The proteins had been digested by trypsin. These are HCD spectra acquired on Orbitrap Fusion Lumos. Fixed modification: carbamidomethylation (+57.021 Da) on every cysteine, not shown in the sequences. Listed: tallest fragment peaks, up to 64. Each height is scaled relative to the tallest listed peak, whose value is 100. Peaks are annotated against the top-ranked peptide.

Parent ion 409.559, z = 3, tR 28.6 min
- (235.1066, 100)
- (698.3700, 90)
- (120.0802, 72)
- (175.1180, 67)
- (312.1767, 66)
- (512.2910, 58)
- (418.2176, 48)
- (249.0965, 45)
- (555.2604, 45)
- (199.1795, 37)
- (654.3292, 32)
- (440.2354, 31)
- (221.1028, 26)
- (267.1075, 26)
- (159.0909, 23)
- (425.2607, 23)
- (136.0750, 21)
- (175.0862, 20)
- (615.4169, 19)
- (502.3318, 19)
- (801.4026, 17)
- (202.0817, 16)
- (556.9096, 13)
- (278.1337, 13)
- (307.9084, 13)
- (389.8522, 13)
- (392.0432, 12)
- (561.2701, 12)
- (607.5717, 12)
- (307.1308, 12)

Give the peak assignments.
{"y1+": 175.12, "y2+": 312.18, "y3+": 440.24, "y4+": 555.26, "y4++": 278.13, "y5+": 654.33, "y6+": 801.40, "a2+": 199.18, "immonium F": 120.08}

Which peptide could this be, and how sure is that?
{"LLQAFVDQHR": "99%"}

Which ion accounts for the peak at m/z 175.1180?
The peak at m/z 175.1180 comes from y1+, that is, the last residue (R), charge 1+.